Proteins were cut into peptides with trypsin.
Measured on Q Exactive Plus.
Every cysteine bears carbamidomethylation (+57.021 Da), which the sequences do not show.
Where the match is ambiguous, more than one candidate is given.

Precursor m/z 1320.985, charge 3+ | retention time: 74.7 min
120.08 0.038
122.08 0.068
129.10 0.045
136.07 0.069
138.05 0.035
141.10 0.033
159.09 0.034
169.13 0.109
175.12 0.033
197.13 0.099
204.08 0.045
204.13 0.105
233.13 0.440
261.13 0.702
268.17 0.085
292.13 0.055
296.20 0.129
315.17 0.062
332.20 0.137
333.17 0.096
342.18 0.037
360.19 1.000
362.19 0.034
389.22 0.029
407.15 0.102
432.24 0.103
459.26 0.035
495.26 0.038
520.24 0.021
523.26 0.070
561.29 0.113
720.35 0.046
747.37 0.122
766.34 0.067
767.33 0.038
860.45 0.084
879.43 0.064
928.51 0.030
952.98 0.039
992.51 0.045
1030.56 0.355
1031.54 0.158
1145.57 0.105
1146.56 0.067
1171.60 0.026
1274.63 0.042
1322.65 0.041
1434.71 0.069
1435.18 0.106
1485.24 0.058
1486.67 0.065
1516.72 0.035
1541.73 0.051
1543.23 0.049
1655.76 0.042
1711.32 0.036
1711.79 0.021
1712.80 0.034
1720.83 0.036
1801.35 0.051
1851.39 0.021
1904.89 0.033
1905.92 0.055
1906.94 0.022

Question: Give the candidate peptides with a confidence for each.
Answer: M(ox)LVYQDLLTGDELLSDSFPYKEIEN(deam)GILWEVEGK (prob. 85%); alternatively anything else (prob. 15%)

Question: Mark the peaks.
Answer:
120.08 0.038 F immonium
122.08 0.068 ?
129.10 0.045 y1-H2O
136.07 0.069 Y immonium
138.05 0.035 ?
141.10 0.033 ?
159.09 0.034 W immonium
169.13 0.109 ?
175.12 0.033 ?
197.13 0.099 b2-CH4SO
204.08 0.045 ?
204.13 0.105 y2
233.13 0.440 a2
261.13 0.702 b2
268.17 0.085 ?
292.13 0.055 internal YQ
296.20 0.129 b3-CH4SO
315.17 0.062 y3-H2O
332.20 0.137 a3
333.17 0.096 y3
342.18 0.037 b3-H2O
360.19 1.000 b3
362.19 0.034 ?
389.22 0.029 ?
407.15 0.102 internal YQD
432.24 0.103 y4
459.26 0.035 b4-CH4SO
495.26 0.038 ?
520.24 0.021 internal YQDL
523.26 0.070 b4
561.29 0.113 y5
720.35 0.046 ?
747.37 0.122 y6
766.34 0.067 b6
767.33 0.038 ?
860.45 0.084 y7
879.43 0.064 b7
928.51 0.030 b8-CH4SO
952.98 0.039 y16++
992.51 0.045 b8
1030.56 0.355 y9
1031.54 0.158 ?
1145.57 0.105 y10
1146.56 0.067 ?
1171.60 0.026 ?
1274.63 0.042 y11
1322.65 0.041 ?
1434.71 0.069 y25++
1435.18 0.106 ?
1485.24 0.058 y26++
1486.67 0.065 ?
1516.72 0.035 ?
1541.73 0.051 y27++
1543.23 0.049 ?
1655.76 0.042 ?
1711.32 0.036 y30-NH3++
1711.79 0.021 ?
1712.80 0.034 ?
1720.83 0.036 ?
1801.35 0.051 y31++
1851.39 0.021 ?
1904.89 0.033 ?
1905.92 0.055 ?
1906.94 0.022 ?